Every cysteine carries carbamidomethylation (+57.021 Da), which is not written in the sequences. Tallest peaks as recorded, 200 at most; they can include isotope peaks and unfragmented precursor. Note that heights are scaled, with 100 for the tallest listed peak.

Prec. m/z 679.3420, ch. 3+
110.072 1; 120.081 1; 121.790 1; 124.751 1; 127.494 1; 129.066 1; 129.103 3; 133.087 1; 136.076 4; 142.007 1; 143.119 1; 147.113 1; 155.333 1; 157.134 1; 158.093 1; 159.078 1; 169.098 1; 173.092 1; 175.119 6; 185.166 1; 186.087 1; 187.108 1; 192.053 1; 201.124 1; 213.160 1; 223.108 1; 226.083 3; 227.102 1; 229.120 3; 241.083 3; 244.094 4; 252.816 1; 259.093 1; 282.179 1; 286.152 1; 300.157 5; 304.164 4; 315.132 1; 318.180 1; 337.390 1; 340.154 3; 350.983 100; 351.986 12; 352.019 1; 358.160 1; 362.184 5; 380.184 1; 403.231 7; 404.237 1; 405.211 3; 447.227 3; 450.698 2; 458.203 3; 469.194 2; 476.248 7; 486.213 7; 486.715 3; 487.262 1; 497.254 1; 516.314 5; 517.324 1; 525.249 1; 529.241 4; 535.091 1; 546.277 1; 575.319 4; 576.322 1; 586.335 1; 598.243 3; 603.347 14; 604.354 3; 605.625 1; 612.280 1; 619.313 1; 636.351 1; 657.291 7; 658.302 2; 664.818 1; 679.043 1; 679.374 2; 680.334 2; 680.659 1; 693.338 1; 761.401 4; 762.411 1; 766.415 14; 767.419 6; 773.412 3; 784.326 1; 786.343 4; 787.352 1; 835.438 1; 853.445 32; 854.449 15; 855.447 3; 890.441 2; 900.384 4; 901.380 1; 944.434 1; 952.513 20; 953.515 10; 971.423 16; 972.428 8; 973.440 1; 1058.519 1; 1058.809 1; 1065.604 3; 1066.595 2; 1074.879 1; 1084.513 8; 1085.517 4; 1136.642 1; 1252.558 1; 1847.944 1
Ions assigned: 175.12 = y1 +R, 304.16 = y2 +E, 403.23 = y3 +V, 516.31 = y4 +L, 603.35 = y5 +S, 766.42 = y6 +Y, 853.45 = y7 +S, 952.51 = y8 +V, 1065.60 = y9 +L, 1136.64 = y10 +A, 458.20 = b4, 529.24 = b5 +A, 657.29 = b6 +Q, 786.34 = b7 +E, 900.38 = b8 +N, 450.70 = b8++, 971.42 = b9 +A, 486.21 = b9++, 1084.51 = b10 +L, 158.09 = y1-NH3, 286.15 = y2-H2O, 835.44 = y7-H2O, 169.10 = int(VS-H2O), 185.17 = int(LV-CO), 186.09 = int(NA), 187.11 = int(VS), 201.12 = int(SL), 213.16 = int(LV), 226.08 = int(EN-H2O), 229.12 = int(VE), 244.09 = int(EN), 315.13 = int(DAQ), 136.08 = Imm-Y, 404.24 = y3 13C, 486.72 = b9++ 13C, 604.35 = y5 13C, 767.42 = y6 13C, 787.35 = b7 13C, 854.45 = y7 13C, 855.45 = y7 13C2, 901.38 = b8 13C, 953.52 = y8 13C, 972.43 = b9 13C, 973.44 = b9 13C2, 1085.52 = b10 13C
Call: RDADAQENALVSYSLVER
P(correct): 99%
Not ruled out: none
Precursor error: +3.5 ppm
Intensity explained: 53%
Neutral mass: 2035.004 Da
Stretches of unproven order: R1-D4

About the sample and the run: Taxon: Homo sapiens. Fragmented by HCD.